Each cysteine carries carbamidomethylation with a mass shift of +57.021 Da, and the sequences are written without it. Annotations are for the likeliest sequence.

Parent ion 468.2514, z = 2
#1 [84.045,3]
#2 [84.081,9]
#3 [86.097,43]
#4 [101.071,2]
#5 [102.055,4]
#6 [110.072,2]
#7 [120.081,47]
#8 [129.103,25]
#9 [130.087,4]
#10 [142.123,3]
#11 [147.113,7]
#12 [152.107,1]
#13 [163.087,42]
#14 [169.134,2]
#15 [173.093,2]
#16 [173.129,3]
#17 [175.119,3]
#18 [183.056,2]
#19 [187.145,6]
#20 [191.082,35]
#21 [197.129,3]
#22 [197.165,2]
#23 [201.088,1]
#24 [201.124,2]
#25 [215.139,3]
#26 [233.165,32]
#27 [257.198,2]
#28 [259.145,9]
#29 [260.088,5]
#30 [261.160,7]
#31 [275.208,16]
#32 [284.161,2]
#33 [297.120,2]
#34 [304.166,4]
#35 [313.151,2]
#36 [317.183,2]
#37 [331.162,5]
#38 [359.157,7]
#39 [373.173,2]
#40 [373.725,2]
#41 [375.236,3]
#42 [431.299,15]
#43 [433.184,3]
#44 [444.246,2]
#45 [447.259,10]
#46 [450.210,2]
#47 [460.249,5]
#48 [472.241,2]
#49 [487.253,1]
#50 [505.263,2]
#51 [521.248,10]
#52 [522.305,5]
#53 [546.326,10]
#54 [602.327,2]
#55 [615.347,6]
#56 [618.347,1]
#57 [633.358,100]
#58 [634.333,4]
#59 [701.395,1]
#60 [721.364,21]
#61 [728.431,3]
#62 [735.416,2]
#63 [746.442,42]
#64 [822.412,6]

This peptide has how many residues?
Number of residues: 7.

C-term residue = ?
Lysine, symbol K.

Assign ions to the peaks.
147.11 = y1+ | 275.21 = y2+ | 633.36 = y5+ | 317.18 = y5++ | 746.44 = y6+ | 373.73 = y6++ | 129.10 = y1-H2O+ | 130.09 = y1-NH3+ | 257.20 = y2-H2O+ | 359.16 = int(N(+0.98)KN(+0.98)) | 472.24 = int(LN(+0.98)KN(+0.98)) | 487.25 = int(N(+0.98)KN(+0.98)K) | 84.08 = imm. K-NH3 | 86.10 = imm. L/I

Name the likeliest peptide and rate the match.
(+42.01)-M(+15.99)LN(+0.98)KN(+0.98)KK
Reliability: 90%
Close rivals: n/a

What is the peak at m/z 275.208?
m/z 275.208 is labelled y2+, which refers to the last 2 residues (KK), charge 1+.

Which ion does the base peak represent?
The peak at m/z 633.358 comes from y5+, that is, the last 5 residues (NKNKK), charge 1+.